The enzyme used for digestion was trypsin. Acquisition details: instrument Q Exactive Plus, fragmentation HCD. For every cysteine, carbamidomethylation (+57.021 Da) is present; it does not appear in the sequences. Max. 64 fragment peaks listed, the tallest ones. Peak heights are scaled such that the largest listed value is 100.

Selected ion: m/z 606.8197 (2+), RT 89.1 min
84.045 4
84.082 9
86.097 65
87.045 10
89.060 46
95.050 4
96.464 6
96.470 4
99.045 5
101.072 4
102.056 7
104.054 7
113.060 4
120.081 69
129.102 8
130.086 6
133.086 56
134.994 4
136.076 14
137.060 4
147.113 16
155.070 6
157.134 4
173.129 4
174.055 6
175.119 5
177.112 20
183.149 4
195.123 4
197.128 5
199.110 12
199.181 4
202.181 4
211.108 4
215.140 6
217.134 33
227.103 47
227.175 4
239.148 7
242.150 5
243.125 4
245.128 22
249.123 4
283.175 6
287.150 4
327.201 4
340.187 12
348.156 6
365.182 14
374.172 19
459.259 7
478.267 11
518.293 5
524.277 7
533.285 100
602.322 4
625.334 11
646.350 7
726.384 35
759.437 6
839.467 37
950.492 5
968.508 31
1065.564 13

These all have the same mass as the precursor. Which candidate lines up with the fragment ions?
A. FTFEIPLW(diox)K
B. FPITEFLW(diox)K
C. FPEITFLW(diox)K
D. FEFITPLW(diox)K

The answer is C.

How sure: 90%
Fragment assignments:
m/z 84.045: imm E-H2O
m/z 84.082: imm K-NH3
m/z 86.097: imm L/I
m/z 102.056: imm E
m/z 120.081: imm F
m/z 129.102: y1-H2O
m/z 130.086: y1-NH3
m/z 147.113: y1
m/z 197.128: internal-IT-H2O
m/z 199.110: internal-PE-CO
m/z 215.140: internal-IT
m/z 217.134: a2
m/z 227.103: internal-PE
m/z 245.128: b2
m/z 249.123: internal-TF
m/z 340.187: internal-PEI
m/z 348.156: y2-NH3
m/z 365.182: y2
m/z 374.172: b3
m/z 478.267: y3
m/z 524.277: y8-H2O 2+
m/z 533.285: y8 2+
m/z 625.334: y4
m/z 726.384: y5
m/z 839.467: y6
m/z 950.492: y7-H2O
m/z 968.508: y7
m/z 1065.564: y8